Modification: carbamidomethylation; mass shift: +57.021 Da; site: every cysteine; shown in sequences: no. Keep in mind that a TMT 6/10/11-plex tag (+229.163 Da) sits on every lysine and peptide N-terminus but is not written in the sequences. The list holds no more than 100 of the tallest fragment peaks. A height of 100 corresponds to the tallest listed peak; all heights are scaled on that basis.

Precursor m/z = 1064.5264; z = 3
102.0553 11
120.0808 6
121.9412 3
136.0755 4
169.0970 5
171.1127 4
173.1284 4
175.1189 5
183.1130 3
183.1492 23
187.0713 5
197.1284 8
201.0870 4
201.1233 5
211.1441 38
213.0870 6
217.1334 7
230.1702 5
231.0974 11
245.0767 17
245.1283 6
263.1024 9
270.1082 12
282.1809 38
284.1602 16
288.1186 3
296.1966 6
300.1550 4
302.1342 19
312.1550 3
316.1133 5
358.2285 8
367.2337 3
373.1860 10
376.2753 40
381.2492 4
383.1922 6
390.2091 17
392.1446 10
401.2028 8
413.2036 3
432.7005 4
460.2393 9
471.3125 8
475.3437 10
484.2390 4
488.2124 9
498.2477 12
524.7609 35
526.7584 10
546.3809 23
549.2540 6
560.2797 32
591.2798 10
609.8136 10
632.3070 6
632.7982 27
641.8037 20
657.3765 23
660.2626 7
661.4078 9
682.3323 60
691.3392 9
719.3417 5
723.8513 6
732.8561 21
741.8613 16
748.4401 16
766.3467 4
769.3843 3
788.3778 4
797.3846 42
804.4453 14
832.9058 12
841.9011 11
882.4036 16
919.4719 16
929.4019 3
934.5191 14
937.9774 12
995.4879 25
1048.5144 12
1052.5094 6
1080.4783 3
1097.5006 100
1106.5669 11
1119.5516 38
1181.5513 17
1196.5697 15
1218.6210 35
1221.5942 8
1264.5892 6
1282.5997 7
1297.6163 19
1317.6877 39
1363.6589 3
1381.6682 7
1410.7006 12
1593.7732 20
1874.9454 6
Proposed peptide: SDAESYLGETVTEAVITVPAYFNDSQR
Match probability: 0.99
Close rivals: n/a
Monoisotopic mass: 3190.5509 Da
Mass error: +2.0 ppm
Explained intensity: 28%
Cleavages seen: 16 of 26
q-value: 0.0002
Taxon: Oceanidesulfovibrio marinus
Observed mass: 3190.557 Da
Order taken from the database: S1-E4, T12-V15, P19-A20, F22-D24, S25-Q26
Interpreted peaks:
imm E: 102.0553
imm F: 120.0808
imm Y: 136.0755
y1: 175.1189
tag ion: 230.1702
int. AES-H2O: 270.1082
int. AES: 288.1186
int. LGE: 300.1550
int. TEA: 302.1342
int. DAE: 316.1133
y3-NH3: 373.1860
y3: 390.2091
int. LGET: 401.2028
y4-NH3: 488.2124
y9^2: 549.2540
b4: 632.3070
b5: 719.3417
y6: 766.3467
b6: 882.4036
y7: 929.4019
b7: 995.4879
b8: 1052.5094
y9-NH3: 1080.4783
y9: 1097.5006
b9: 1181.5513
y10: 1196.5697
b10-H2O: 1264.5892
b10: 1282.5997
y11: 1297.6163
b11-H2O: 1363.6589
b11: 1381.6682
y12: 1410.7006

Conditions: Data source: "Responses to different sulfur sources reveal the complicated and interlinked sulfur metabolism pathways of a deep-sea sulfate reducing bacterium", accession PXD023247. Taxon: Oceanidesulfovibrio marinus. The sample: run type: fraction series; strain: CS1; material: cells. The proteins were cleaved with trypsin. The instrument was Q Exactive Plus, and the fragmentation method was HCD.